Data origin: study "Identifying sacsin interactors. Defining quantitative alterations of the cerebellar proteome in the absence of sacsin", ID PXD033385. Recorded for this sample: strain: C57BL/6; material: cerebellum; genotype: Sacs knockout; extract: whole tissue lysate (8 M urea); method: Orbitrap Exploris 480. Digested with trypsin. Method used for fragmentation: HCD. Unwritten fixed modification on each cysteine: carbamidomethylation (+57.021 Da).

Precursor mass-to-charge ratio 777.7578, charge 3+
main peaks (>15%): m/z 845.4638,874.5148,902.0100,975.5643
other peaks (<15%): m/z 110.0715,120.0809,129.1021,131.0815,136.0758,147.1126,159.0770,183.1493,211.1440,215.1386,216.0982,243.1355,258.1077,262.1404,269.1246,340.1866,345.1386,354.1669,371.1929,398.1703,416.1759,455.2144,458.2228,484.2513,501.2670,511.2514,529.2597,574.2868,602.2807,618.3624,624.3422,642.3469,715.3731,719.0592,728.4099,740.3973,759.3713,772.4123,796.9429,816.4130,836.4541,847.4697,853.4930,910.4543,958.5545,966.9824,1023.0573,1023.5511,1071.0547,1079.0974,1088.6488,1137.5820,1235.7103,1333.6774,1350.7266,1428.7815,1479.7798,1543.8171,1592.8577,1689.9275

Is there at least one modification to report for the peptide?
Nope.

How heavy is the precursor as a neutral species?
It is 2330.252 Da, since (m/z − 1.00728) × 3 gives that value.

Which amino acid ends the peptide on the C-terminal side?
It is lysine (K).

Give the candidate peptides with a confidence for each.
ASQELIPIEDFITPVRFLDK
Confidence in the match: secure, 99%

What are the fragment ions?
y14++ 845.46, y15++ 902.01, y7 874.51, y8 975.56, int IP-CO 183.15, y12 1479.78, y9 1088.65, b4 416.18, y12++ 740.40, int PIED 455.21, int IP 211.14, b5 529.26, y11 1350.73, imm(F) 120.08, int QE 258.11, y1 147.11, y14 1689.93, int PIEDF 602.28, y10 1235.71, int QEL 371.19, int PIE 340.19, y1-H2O 129.10, int SQ 216.10, y17++ isotope 1023.55, y14-H2O++ 836.45, b3-H2O 269.12, a5 501.27, y16++ 958.55, b2 159.08, int SQE 345.14, y17++ 1023.06, y2 262.14, y13++ 796.94, y13 1592.86, b6-H2O 624.34, int SQEL 458.22, int EL 243.14, b4-H2O 398.17, b6 642.35, a2 131.08, int IT 215.14, int PVRFLD 728.41, y10++ 618.36, b5-H2O 511.25

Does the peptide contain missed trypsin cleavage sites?
Yes, 1; the enzyme did not cut after R16.